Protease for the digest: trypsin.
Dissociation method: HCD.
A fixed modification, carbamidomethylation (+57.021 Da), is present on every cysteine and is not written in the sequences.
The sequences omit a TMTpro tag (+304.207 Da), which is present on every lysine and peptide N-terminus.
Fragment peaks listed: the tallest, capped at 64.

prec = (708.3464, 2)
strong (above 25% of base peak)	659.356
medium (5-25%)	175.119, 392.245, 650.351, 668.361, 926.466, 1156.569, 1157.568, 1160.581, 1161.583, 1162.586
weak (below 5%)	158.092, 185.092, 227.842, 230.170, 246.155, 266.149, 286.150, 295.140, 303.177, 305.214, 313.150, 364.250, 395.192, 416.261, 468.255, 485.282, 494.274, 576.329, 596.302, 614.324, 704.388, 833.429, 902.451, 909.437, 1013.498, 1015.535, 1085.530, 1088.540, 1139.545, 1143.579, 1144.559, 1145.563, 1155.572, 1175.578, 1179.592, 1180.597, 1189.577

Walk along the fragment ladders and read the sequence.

Charge 2+ and m/z 708.3464 put the neutral mass of the precursor at 1414.678 Da.

y ions, from the C-terminus, starting at water plus a proton (19.018):
y1 175.119: +156.101 = R
y2 246.155: +71.036 = A
y3 303.177: +57.022 = G
y4 416.261: +113.084 = L/I
Mass difference, last y ion to MH+: 999.42 = a gap of unknown composition

The b series goes from the N-terminus, and its starting value is a proton (1.007):
b1 392.245: +391.238 = S with the terminal +304.21
b3 576.329: +184.084 = a gap that fits P + S (order open)
b4 704.388: +128.059 = Q
b5 833.429: +129.041 = E

From b 833.429, y 416.261 and the neutral mass: 167.00 = S(+79.97)

So far the sequence reads S[184.084 Da]QES[Phospho]LGAR, with masses in place of the unread parts. L stands for leucine or isoleucine, which have the same mass.

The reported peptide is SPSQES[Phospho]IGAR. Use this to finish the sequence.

184.084: PS, 184.085 by calculation
Whole peptide: calculated 1414.678 Da, measured 1414.678.

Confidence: 99%
Labelled peaks:
  158.092 y1-NH3
  175.119 y1
  185.092 internal PS
  246.155 y2
  286.150 y3-NH3
  295.140 internal PSQ-H2O
  303.177 y3
  305.214 tag ion
  313.150 internal PSQ
  364.250 a1
  392.245 b1
  416.261 y4
  485.282 y5-H3PO4
  576.329 b3
  614.324 y6-H3PO4
  659.356 p-H3PO4++
  704.388 b4
  833.429 b5
  902.451 b6-H3PO4
  926.466 y9-H3PO4
  1015.535 b7-H3PO4